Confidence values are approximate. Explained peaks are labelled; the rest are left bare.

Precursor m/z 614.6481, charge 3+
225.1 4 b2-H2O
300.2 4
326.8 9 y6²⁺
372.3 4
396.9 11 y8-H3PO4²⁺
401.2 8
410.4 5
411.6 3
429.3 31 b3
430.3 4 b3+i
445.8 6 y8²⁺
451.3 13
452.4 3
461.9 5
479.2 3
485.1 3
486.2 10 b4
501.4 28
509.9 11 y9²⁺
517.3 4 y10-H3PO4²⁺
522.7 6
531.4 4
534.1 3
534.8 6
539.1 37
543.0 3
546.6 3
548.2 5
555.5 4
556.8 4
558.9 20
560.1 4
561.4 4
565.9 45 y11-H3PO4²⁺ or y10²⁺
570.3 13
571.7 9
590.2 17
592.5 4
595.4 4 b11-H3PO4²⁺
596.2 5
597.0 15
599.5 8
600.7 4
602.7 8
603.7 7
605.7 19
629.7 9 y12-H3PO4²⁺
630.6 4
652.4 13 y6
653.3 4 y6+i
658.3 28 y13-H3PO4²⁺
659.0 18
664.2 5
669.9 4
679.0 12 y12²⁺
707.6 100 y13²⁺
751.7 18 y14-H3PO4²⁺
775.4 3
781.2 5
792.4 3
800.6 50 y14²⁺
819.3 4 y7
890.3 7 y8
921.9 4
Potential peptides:
1. (ac)-SLWGQPLQAS(ph)PPLAVR | 99%
Share of listed intensity explained: 53% | From protein: Mucosa-associated lymphoid tissue lymphoma translocation protein 1 homolog (Malt1, Q2TBA3) | Order not shown by the fragments: S1-L2, Q5-L7, P11-R16

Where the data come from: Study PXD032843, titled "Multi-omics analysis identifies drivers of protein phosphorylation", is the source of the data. Species: Mus musculus. Conditions of this sample: strain: Collaborative Cross strains (mixed in multiplex); material: kidney; treatment: fasted 6 hours; extract: Fe-NTA phosphopeptide enrichment; multiplexed samples: male and female mice of 58 Collaborative Cross strains plus pooled reference. The protein sample was treated with trypsin for digestion. Frag. method: CID. MS2 resolution: low (0.5 m/z tolerance).